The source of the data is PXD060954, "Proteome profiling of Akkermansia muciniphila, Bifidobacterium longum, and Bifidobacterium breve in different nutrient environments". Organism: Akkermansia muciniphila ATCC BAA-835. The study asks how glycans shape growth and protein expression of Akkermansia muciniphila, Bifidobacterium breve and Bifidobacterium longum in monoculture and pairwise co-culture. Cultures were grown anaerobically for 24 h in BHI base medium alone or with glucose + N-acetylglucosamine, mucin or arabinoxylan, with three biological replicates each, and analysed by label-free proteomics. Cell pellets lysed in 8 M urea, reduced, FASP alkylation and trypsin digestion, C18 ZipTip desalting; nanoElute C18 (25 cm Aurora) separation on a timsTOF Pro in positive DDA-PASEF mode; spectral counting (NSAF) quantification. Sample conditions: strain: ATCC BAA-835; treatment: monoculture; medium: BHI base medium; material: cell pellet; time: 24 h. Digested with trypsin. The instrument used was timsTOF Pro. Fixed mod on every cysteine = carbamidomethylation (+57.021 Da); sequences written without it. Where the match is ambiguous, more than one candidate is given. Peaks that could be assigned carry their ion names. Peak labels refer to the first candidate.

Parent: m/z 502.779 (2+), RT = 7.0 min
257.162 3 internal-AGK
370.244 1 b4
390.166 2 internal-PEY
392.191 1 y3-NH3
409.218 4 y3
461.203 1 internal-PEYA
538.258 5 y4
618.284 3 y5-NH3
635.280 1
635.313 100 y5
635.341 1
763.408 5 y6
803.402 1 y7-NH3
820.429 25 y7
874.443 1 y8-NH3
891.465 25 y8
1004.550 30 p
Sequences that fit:
#1 IAGKPEYAR [very high]
Modifications: none
Chemical formula: C45H73N13O13
Explained intensity: 99%
Protein: Pyruvate flavodoxin/ferredoxin oxidoreductase domain protein (Amuc_0799, B2UQ98)
Protein positions: 954-962
Organism: Akkermansia muciniphila
Measured neutral mass: 1003.543 Da
Residues whose order the peaks leave open: Y7-R9